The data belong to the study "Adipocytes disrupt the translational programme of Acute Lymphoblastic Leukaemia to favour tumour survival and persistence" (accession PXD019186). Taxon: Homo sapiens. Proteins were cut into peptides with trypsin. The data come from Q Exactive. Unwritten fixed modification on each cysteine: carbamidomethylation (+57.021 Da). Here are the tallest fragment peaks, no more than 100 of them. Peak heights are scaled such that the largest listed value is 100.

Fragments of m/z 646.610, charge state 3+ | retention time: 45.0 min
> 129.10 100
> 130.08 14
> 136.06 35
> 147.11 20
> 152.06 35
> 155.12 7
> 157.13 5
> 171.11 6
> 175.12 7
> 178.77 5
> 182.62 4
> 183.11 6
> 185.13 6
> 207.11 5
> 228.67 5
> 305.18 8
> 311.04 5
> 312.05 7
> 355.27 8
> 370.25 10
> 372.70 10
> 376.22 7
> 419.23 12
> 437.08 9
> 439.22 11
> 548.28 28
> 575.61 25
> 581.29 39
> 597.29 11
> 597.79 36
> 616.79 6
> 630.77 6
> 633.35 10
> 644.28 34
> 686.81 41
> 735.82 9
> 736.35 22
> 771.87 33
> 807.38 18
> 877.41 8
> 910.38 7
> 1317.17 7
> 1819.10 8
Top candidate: KAAVLS(ph)DS(ph)EDEEKASAK (confidence 90%)
Mods: phosphorylation on S6 and phosphorylation on S8; Theoretical neutral mass: 1936.8068 Da; Intensity explained: 31%; Bonds covered: 6 of 16; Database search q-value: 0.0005; Protein match: Protein IWS1 homolog (IWS1, Q96ST2); Residues: 393-409; Protein's organism: Homo sapiens; Observed mass: 1936.808 Da; Stretches of unproven order: K1-V4, L5-E9, D10-E11, E12-K13, S15-A16
Ions assigned: {"147.11": "y_1 +K", "305.18": "y_3 +SA", "376.22": "y_4 +A", "633.35": "y_6 +EK", "877.41": "y_8 +DE", "439.22": "y_8++", "370.25": "b_4", "129.10": "y_1-H2O", "130.08": "y_1-NH3", "372.70": "y_7-H2O++", "735.82": "y_13-H3PO4++", "183.11": "b_2-NH3"}